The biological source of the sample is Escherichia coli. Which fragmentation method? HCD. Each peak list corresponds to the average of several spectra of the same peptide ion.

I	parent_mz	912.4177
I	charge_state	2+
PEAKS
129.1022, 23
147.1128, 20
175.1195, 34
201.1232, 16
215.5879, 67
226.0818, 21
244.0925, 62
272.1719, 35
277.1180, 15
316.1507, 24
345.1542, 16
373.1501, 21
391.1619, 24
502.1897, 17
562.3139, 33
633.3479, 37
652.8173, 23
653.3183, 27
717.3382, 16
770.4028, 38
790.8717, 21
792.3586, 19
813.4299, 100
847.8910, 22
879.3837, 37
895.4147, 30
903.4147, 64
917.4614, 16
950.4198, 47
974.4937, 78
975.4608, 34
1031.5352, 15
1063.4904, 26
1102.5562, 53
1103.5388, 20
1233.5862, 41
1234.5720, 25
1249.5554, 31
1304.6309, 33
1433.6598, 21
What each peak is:
  129.1022 y1-18
  147.1128 y1
  226.0818 b2-18
  244.0925 b2
  277.1180 internal FE
  373.1501 b3-18
  391.1619 b3
  502.1897 b4-18
  562.3139 y4
  633.3479 y5
  652.8173 y11(2+)
  653.3183 y11(2+)+i
  717.3382 y12(2+)
  770.4028 y6
  790.8717 y13(2+)
  847.8910 y14(2+)
  903.4147 parent-18(2+)
  917.4614 y7
  974.4937 y8
  1102.5562 y9
  1233.5862 y10
  1234.5720 y10+i
  1304.6309 y11
  1433.6598 y12
Top hit: ENFEAMQGFHAGW(+15.99)RK - 0.99
PTMs: oxidation on W13
Formula: C81H114N24O23S
Calculated monoisotopic mass: 1822.8209 Da
Explained intensity: 58%
Protein: Lactaldehyde dehydrogenase (aldA, P25553)
Residues: 440-454
Taxon: Escherichia coli
Stretches of unproven order: G12-R14